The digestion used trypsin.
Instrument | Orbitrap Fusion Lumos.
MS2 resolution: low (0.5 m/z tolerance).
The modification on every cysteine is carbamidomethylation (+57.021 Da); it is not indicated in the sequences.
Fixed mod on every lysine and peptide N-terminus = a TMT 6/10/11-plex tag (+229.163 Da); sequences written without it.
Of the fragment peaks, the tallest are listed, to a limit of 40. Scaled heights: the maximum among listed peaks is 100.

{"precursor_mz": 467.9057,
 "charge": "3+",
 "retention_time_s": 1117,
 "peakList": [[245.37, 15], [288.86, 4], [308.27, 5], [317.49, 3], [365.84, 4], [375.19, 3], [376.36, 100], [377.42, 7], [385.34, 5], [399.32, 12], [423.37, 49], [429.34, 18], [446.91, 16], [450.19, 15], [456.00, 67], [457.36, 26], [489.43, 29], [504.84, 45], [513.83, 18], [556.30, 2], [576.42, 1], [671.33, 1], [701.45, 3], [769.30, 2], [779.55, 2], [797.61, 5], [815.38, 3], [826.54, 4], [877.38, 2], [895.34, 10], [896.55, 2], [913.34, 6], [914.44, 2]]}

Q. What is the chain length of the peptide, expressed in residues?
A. Residue count: 9.

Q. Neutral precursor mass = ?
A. That works out to 1400.695 Da: (m/z − 1.00728) × 3.

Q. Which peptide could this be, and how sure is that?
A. AAS[Phospho]DDGSLK (prob. 99%)

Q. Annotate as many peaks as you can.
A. y1 = 376.36; y2 = 489.43; y2²⁺ = 245.37; y3 = 576.42; y3²⁺ = 288.86; y4²⁺ = 317.49; y5²⁺ = 375.19; b5 = 769.30; b5²⁺ = 385.34; b6 = 826.54; b7 = 913.34; b7²⁺ = 457.36; b8²⁺ = 513.83; y4-H2O²⁺ = 308.27; y5-H2O²⁺ = 365.84; y6-H2O²⁺ = 423.37; b4-H3PO4 = 556.30; b5-H3PO4 = 671.33; b7-H3PO4 = 815.38; b7-H2O = 895.34; b8-H2O²⁺ = 504.84; y1+i = 377.42; b7+i = 914.44

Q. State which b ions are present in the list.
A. b5, b6, b7 and b8.

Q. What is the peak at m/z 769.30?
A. m/z 769.30: b5, the first 5 residues (AASDD), charge 1+.